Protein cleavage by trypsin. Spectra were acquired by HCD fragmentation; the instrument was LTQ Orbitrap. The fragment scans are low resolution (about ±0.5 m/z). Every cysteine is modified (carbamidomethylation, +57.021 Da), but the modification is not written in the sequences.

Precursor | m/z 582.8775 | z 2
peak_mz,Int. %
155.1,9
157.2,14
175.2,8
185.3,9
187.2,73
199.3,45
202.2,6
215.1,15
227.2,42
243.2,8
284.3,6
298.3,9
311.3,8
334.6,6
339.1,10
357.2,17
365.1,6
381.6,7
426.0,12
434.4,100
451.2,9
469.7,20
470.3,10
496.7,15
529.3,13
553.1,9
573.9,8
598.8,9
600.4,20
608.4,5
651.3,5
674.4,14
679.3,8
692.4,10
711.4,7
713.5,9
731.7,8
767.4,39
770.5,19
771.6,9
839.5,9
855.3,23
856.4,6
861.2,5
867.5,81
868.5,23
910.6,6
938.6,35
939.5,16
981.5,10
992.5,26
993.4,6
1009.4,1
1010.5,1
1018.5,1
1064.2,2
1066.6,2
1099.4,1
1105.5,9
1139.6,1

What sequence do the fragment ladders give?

The precursor m/z of 582.8775 at charge 2+ translates to a neutral mass of 1163.740 Da.

y ions: C-terminus first, starting mass water plus a proton (19.018):
y1 175.2: +156.2 = R
y? 529.3: +354.1 = an unresolved gap
y? 600.4: +71.1 = A
y? 713.5: +113.1 = L/I
y? 770.5: +57.0 = G
y? 867.5: +97.0 = P
y? 938.6: +71.1 = A
How far from the last y ion to MH+? 226.1 = a mass that would fit E + P, or L/I + L/I

b fragments, read from the N-terminus, starting with one proton (1.007):
b2 227.2: +226.2 = a mass that would fit E + P, or L/I + L/I
b3 298.3: +71.1 = A

Putting the steps together: [gap 226.2]APGLA[gap 354.1]R. This is not a full sequence. I and L are not distinguished.

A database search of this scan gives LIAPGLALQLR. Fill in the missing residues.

226.2 Da is LI, whose residues add up to 226.168.
354.1 Da is LQL, whose residues add up to 354.227.
The whole peptide comes to 1163.739 Da, against 1163.740 measured.

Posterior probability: 99%
Identified fragments:
  175.2 y1
  529.3 y4
  600.4 y5
  713.5 y6
  357.2 y6^2+
  770.5 y7
  867.5 y8
  434.4 y8^2+
  938.6 y9
  227.2 b2
  298.3 b3
  157.2 y1-18
  199.3 a2
  608.4 a7
  573.9 p-18^2+
  771.6 y7 isotope
  868.5 y8 isotope
  939.5 y9 isotope